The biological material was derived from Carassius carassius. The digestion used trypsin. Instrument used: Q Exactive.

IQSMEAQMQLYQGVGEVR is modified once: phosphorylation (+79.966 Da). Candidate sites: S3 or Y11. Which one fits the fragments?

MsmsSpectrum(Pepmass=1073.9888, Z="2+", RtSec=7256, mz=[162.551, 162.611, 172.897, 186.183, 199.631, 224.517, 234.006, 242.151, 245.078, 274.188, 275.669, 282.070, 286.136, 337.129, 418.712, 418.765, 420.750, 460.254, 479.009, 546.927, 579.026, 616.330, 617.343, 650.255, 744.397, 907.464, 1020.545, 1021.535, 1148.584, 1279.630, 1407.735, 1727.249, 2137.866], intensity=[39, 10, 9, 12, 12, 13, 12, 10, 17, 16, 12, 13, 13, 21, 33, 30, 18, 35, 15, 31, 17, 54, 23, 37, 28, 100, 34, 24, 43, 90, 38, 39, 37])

It is on S3, making the peptide IQS(+79.97)MEAQMQLYQGVGEVR. The fragment evidence, y8 at 907.464, y10 at 1148.584 and y11 at 1279.630, agrees with S3 but not with Y11.

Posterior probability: 99%
Annotation:
242.151 → b2
274.188 → y2
460.254 → y4
616.330 → y6
744.397 → y7
907.464 → y8
1020.545 → y9
1148.584 → y10
1279.630 → y11